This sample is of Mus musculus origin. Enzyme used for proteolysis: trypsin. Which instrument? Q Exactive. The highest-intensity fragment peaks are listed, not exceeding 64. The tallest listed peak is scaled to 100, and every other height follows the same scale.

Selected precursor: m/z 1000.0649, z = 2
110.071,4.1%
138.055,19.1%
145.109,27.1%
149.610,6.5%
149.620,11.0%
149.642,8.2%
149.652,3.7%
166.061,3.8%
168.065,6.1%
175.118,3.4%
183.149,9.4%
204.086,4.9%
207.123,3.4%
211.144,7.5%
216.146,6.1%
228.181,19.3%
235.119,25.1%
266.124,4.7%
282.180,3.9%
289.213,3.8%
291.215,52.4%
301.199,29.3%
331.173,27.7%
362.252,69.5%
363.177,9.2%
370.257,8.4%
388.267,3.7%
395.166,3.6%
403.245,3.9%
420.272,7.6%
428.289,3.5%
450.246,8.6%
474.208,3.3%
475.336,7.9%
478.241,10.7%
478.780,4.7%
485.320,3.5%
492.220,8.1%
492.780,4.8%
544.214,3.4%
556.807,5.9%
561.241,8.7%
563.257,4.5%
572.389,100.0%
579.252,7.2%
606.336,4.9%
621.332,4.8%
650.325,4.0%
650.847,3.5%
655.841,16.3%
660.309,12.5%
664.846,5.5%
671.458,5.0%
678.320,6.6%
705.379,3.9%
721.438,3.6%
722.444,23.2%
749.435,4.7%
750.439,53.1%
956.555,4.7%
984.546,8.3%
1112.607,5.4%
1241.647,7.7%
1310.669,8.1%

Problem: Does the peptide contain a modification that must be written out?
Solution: Yes, this peptide has an iTRAQ 4-plex tag on the N-terminus, an iTRAQ 4-plex tag on K4 and an iTRAQ 4-plex tag on K14.

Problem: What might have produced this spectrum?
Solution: [+144.1021]-ADFK[+144.1021]PHQESVPIAK[+144.1021] [near certain, 99%]

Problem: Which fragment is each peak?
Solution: [(291.215, "y_1 +K[+144.1021]"), (362.252, "y_2 +A"), (475.336, "y_3 +I"), (572.389, "y_4 +P"), (671.458, "y_5 +V"), (216.146, "b_1 +[+144.1021]-A"), (331.173, "b_2 +D"), (478.241, "b_3 +F"), (750.439, "b_4 +K[+144.1021]"), (984.546, "b_6 +PH"), (1112.607, "b_7 +Q"), (556.807, "b_7 2+"), (1241.647, "b_8 +E"), (621.332, "b_8 2+"), (664.846, "b_9 2+ +S"), (1310.669, "b_9-H2O"), (655.841, "b_9-H2O 2+"), (705.379, "b_10-H2O 2+"), (450.246, "a_3"), (722.444, "a_4"), (956.555, "a_6"), (183.149, "internal PI-CO"), (207.123, "internal PH-CO"), (211.144, "internal PI"), (235.119, "internal PH"), (266.124, "internal HQ"), (282.180, "internal PIA"), (363.177, "internal PHQ"), (370.257, "internal K[+144.1021]P"), (395.166, "internal HQE"), (420.272, "internal FK[+144.1021]"), (492.220, "internal PHQE"), (579.252, "internal PHQES"), (678.320, "internal PHQESV"), (110.071, "immonium H"), (145.109, "cleaved tag")]

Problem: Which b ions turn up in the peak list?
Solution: b1, b2, b3, b4, b6, b7, b8 and b9.

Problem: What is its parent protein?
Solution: Sodium/potassium-transporting ATPase subunit alpha-4 (Atp1a4, Q9WV27), residues 442 to 455.